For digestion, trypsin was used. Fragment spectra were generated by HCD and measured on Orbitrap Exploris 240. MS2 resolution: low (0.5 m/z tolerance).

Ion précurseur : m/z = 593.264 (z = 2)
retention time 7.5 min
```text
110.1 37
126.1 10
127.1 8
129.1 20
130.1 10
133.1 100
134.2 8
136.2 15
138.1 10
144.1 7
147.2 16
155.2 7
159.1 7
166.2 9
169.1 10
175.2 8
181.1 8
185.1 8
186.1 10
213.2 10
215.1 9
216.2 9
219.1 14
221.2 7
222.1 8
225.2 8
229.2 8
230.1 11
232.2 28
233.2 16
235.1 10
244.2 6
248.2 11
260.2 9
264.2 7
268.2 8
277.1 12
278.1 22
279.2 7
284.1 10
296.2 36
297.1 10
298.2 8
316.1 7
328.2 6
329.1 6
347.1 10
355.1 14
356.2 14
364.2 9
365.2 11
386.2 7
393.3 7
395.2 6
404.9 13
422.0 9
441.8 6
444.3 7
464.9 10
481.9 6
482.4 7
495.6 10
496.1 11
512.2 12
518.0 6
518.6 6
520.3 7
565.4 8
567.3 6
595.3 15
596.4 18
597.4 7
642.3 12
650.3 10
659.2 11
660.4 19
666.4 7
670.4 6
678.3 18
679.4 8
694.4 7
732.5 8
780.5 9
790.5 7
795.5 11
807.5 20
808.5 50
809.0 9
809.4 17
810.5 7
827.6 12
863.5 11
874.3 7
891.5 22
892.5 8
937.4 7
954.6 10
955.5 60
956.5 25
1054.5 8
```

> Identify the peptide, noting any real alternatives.
ASHPPTSEM[+15.9949]VN 99%

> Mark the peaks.
133.1 (y1) | 232.2 (y2) | 595.3 (y5) | 159.1 (b2) | 296.2 (b3) | 393.3 (b4) | 807.5 (b8) | 954.6 (b9) | 215.1 (y2-NH3) | 278.1 (b3-H2O) | 660.4 (b7-H2O) | 268.2 (a3) | 365.2 (a4) | 678.3 (b7 or y6-H2O) | 110.1 (immonium H)